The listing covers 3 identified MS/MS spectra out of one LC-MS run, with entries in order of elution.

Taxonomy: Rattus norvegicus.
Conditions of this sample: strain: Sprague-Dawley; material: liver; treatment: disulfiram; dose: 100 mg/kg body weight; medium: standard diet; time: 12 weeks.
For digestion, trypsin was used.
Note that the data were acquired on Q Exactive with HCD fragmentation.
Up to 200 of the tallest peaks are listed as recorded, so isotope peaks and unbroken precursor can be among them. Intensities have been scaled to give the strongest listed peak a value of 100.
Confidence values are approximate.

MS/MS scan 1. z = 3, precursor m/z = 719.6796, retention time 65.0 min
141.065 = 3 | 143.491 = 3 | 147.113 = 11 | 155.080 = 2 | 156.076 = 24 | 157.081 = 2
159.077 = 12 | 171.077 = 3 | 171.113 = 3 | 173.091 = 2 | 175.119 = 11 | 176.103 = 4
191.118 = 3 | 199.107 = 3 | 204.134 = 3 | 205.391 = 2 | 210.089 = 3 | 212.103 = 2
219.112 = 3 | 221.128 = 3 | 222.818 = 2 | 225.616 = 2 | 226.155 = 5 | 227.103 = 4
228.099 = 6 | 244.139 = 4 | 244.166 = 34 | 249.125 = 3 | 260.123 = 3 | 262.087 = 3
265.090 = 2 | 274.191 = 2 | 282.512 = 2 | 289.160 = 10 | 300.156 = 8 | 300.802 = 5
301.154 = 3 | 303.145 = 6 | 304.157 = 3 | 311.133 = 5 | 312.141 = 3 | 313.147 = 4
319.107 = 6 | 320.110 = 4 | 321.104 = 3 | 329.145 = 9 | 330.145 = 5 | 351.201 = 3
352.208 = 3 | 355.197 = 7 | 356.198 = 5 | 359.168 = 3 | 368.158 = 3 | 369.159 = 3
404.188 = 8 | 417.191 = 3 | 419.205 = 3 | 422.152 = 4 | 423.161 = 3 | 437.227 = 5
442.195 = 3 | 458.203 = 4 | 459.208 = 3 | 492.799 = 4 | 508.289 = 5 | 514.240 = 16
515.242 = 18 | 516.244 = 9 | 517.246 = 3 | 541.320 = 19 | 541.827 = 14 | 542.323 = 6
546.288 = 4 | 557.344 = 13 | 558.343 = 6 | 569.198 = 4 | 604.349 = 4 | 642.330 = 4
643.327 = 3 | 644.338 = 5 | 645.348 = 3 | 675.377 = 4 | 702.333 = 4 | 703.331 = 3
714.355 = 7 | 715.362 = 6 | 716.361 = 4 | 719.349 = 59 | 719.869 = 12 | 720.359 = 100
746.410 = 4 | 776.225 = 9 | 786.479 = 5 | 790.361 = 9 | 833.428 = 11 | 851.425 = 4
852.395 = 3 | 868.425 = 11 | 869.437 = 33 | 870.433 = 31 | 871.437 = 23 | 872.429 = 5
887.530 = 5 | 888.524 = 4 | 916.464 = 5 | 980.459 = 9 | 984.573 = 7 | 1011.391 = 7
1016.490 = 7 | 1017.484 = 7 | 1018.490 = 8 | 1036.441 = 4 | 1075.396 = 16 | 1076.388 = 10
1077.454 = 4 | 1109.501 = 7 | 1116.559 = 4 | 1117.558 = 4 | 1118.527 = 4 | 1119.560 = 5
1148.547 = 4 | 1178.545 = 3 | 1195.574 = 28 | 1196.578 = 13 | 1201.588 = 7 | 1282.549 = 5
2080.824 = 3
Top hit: WLHC[+57.0215]M[+15.9949]TDDPPTTKPLTAR as its M+1 isotope (confidence 0.85); alternatively another sequence or form (confidence 0.15)
Explained intensity: 16% | Backbone bonds with an ion: 7 of 17
Labelled peaks: 719.349: prec³⁺, 541.320: y10²⁺, 1075.396: b8, 557.344: y5, 175.119: y1, 1011.391: b8-CH4SO, 984.573: y9, 558.343: y5+i, 887.530: y8, 437.227: b3, 786.479: y7, 492.799: y9²⁺

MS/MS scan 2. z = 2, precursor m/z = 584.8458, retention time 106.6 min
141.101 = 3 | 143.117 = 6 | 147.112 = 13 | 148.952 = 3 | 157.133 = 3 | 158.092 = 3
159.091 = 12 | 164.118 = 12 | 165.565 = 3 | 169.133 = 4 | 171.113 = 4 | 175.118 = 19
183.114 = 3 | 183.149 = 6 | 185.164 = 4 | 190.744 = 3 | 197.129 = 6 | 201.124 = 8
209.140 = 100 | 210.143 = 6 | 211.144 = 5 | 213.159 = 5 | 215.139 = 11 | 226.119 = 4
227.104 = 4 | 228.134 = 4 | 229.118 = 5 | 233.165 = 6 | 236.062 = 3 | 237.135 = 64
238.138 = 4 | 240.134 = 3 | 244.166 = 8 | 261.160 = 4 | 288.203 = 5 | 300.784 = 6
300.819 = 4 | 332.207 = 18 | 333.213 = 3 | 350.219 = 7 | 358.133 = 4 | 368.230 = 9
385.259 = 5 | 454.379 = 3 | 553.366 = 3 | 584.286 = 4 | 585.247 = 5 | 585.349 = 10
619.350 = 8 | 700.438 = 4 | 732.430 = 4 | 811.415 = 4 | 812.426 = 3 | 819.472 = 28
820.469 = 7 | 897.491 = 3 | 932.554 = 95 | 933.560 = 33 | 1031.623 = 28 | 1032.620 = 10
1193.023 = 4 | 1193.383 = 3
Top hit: HVLSLSFPIR (confidence 0.99)
Mass error: +0.5 ppm | Explained intensity: 72% | Backbone bonds with an ion: 8 of 9 | Protein's organism: Rattus norvegicus
Labelled peaks: 209.140: a2, 932.554: y8, 237.135: b2, 933.560: y8+i, 1031.623: y9, 819.472: y7, 175.118: y1, 332.207: b3-H2O, 1032.620: y9+i, 368.230: y3-NH3, 201.124: int. LS, 619.350: y5, 820.469: y7+i, 350.219: b3, 210.143: a2+i, 183.149: int. PI-CO, 211.144: int. PI, 288.203: y2, 385.259: y3, 213.159: int. VL, 732.430: y6, 185.164: int. VL-CO, 238.138: b2+i, 333.213: b3-H2O+i, 183.114: int. LS-H2O, 158.092: y1-NH3

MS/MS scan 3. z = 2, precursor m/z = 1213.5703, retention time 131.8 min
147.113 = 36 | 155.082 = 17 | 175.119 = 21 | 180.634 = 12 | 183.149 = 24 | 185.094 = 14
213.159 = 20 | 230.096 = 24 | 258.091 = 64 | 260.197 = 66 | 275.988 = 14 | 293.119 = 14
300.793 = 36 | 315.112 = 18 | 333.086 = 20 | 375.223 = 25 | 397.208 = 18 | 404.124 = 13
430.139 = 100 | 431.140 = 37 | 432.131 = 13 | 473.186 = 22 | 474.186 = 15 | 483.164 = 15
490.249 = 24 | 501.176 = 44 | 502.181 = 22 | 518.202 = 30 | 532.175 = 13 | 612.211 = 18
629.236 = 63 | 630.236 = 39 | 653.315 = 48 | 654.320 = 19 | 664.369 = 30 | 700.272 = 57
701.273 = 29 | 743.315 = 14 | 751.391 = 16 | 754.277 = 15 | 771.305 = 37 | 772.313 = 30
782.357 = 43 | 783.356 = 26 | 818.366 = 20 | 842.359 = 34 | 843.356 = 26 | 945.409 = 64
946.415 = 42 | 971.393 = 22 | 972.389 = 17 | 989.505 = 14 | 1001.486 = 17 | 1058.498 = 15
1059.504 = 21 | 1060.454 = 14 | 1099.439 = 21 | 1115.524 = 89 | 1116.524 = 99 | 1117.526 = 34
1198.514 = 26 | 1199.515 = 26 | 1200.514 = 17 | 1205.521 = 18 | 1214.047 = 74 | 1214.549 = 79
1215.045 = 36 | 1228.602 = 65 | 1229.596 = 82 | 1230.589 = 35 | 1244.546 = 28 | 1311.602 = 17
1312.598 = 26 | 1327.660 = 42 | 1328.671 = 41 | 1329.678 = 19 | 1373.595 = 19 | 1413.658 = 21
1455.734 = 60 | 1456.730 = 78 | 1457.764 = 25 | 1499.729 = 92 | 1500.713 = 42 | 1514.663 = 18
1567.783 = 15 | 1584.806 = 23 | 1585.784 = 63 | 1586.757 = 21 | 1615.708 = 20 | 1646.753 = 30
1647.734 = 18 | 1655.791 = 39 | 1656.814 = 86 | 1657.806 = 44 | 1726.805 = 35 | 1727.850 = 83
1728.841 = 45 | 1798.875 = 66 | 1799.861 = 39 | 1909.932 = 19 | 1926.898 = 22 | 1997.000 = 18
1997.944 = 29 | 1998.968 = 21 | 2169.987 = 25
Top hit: PC[+57.0215]GDAQAAAEGAVLGLYEYDDLK (confidence 0.99)
Mass error: +6.3 ppm | Explained intensity: 57% | Backbone bonds with an ion: 20 of 22 | Protein's organism: Rattus norvegicus
Labelled peaks: 430.139: b4, 1116.524: y9+i, 1115.524: y9, 1229.596: y10+i, 1456.730: y13+i, 260.197: y2, 1228.602: y10, 258.091: b2, 945.409: y7, 629.236: b6, 1455.734: y13, 700.272: b7, 653.315: y5, 501.176: b5, 782.357: y6, 1327.660: y11, 946.415: y7+i, 1328.671: y11+i, 630.236: b6+i, 1655.791: y15, 431.140: b4+i, 771.305: b8, 147.113: y1, 1230.589: y10+2i, 842.359: b9, 1117.526: y9+2i, 772.313: b8+i, 701.273: b7+i, 1199.515: b13+i, 1312.598: b14+i, 843.356: b9+i, 783.356: y6+i, 1198.514: b13, 375.223: y3, 490.249: y4, 230.096: a2, 971.393: b10, 502.181: b5+i, 1099.439: b12, 213.159: int. VL, 333.086: int. C[+57.0215]GD, 1329.678: y11+2i, 654.320: y5+i, 612.211: b6-NH3, 315.112: b3, 1997.000: y19, 1311.602: b14, 1200.514: b13+2i, 972.389: b10+i, 1058.498: y8, 483.164: b5-H2O, 754.277: b8-NH3, 743.315: a8, 404.124: int. C[+57.0215]GDA